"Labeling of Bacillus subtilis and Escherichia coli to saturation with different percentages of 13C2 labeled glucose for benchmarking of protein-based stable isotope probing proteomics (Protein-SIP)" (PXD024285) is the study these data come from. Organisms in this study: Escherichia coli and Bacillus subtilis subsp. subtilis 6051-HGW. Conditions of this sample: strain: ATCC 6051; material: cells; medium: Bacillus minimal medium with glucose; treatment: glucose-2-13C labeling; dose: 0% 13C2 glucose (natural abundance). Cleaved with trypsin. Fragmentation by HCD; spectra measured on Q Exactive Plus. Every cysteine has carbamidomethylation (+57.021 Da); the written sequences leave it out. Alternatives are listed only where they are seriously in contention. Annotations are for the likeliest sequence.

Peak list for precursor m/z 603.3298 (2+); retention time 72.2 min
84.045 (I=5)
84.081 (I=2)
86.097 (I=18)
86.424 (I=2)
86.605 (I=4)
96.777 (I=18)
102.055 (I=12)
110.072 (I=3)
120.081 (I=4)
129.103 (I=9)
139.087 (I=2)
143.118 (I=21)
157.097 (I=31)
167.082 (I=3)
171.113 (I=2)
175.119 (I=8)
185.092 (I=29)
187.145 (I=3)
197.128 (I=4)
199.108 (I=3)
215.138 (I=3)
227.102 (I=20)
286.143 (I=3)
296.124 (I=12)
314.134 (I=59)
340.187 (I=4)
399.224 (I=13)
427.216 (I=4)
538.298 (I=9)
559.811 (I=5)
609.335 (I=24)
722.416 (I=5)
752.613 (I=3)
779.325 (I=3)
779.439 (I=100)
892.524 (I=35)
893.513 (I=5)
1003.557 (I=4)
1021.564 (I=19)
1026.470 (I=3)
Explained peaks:
y1 +R: 175.119
y4 +TVY: 538.298
y5 +A: 609.335
y6 +L: 722.416
y7 +G: 779.439
y8 +I: 892.524
y9 +E: 1021.564
y10^2 +P: 559.811
b2 +SP: 185.092
b3 +E: 314.134
b4 +I: 427.216
y9-H2O: 1003.557
b2-H2O: 167.082
b3-H2O: 296.124
a2: 157.097
a3: 286.143
a4: 399.224
int(IG-CO): 143.118
int(IG): 171.113
int(PE-CO): 199.108
int(PE): 227.102
int(PEI): 340.187
immonium E-H2O: 84.045
immonium L/I: 86.097
immonium E: 102.055
Best match: SPEIGLATVYR
Conf.: 0.99
PTMs: none
Monoisotopic mass: 1204.6452 Da
Bond coverage: 8 of 10
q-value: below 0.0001
Protein match: Ferric uptake regulation protein (fur, P54574)
Protein positions: 51-61
Observed mass: 1204.645 Da
Order not shown by the fragments: T8-Y10